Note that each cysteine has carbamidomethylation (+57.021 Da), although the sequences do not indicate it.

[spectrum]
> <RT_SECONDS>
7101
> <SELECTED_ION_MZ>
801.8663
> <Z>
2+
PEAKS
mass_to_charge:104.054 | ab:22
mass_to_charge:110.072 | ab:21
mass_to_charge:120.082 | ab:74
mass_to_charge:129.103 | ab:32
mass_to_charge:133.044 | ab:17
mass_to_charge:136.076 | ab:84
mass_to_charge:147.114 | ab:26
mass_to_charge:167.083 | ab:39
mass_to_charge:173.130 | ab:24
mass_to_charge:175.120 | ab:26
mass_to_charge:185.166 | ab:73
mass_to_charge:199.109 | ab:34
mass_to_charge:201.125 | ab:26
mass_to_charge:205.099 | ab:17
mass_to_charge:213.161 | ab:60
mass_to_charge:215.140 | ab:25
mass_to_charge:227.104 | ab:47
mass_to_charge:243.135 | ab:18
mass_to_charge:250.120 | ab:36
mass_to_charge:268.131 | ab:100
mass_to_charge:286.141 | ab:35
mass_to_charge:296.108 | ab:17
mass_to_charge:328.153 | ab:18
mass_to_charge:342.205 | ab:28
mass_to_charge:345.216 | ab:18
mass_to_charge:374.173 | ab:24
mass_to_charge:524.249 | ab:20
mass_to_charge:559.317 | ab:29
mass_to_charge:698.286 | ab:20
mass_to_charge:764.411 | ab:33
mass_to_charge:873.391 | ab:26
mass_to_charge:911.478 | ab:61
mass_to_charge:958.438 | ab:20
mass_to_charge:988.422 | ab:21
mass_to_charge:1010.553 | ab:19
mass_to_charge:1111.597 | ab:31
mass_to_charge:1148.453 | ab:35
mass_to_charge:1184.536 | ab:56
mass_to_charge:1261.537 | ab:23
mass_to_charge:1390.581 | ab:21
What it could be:
1) VLELCDYWYGER (90%)
PTMs: only the fixed ones; Elemental formula: C73H103N17O22S; Precursor mass error: -0.2 ppm; Precursor neutral mass: 1601.718 Da; Order taken from the database: V1-L2, Y7-W8, Y9-E11
Assigned peaks:
m/z 175.12: y1 +R
m/z 524.25: y4 +YGE
m/z 873.39: y6 +YW
m/z 988.42: y7 +D
m/z 1148.45: y8 +C
m/z 1261.54: y9 +L
m/z 1390.58: y10 +E
m/z 213.16: b2 +VL
m/z 342.21: b3 +E
m/z 185.17: a2
m/z 133.04: Imm-C(cam)
m/z 136.08: Imm-Y

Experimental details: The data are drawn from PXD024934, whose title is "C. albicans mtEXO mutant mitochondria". This sample is of Candida albicans origin. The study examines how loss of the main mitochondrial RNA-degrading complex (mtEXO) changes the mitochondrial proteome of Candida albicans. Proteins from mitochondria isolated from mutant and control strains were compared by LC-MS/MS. Conditions of this sample: material: isolated mitochondria; extract: FASP trypsin digest. Proteins were subjected to digestion with trypsin. MS2 spectra: HCD, acquired on LTQ Orbitrap Elite.